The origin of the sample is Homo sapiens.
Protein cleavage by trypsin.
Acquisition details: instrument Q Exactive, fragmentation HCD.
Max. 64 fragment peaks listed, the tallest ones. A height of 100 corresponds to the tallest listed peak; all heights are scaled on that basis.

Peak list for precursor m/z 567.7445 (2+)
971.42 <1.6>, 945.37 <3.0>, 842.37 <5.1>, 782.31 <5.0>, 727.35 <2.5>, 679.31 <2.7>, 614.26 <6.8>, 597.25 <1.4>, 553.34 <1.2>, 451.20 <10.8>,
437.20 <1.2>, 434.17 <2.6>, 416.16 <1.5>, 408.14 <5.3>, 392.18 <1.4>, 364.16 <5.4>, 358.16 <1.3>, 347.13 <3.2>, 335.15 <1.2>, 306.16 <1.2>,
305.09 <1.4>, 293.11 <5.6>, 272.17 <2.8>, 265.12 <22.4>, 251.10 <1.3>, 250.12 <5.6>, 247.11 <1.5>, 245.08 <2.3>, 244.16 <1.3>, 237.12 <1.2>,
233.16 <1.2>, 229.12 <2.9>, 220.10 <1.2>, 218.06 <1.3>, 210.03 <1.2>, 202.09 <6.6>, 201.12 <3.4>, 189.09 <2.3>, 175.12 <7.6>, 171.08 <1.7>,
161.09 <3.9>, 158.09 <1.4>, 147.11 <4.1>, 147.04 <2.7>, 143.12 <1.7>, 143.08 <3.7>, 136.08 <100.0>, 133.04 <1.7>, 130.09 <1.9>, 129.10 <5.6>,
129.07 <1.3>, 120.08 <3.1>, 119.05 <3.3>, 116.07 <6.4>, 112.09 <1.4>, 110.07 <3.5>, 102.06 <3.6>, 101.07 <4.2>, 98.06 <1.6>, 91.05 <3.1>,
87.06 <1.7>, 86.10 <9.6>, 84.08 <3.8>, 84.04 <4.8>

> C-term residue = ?
Lysine [K].

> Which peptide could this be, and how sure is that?
YEDLYSNCK
Estimated probability: 99%
Competing matches: -

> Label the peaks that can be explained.
147.11 -> y1+ +K; 250.12 -> y2+ +C; 364.16 -> y3+ +N; 451.20 -> y4+ +S; 614.26 -> y5+ +Y; 727.35 -> y6+ +L; 842.37 -> y7+ +D; 971.42 -> y8+ +E; 293.11 -> b2+ +YE; 408.14 -> b3+ +D; 129.10 -> y1-H2O+; 130.09 -> y1-NH3+; 347.13 -> y3-NH3+; 434.17 -> y4-NH3+; 265.12 -> a2+; 201.12 -> internal-DL-CO; 218.06 -> internal-NC; 229.12 -> internal-DL; 245.08 -> internal-ED; 251.10 -> internal-YS; 305.09 -> internal-SNC; 358.16 -> internal-EDL; 392.18 -> internal-DLY; 84.04 -> immonium E-H2O; 84.08 -> immonium K-NH3; 86.10 -> immonium L/I; 87.06 -> immonium N; 102.06 -> immonium E; 136.08 -> immonium Y

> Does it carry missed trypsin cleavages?
Zero.

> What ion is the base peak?
The identity of the m/z 136.08 peak is immonium Y: the immonium ion of tyrosine.

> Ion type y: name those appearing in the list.
y1, y2, y3, y4, y5, y6, y7 and y8.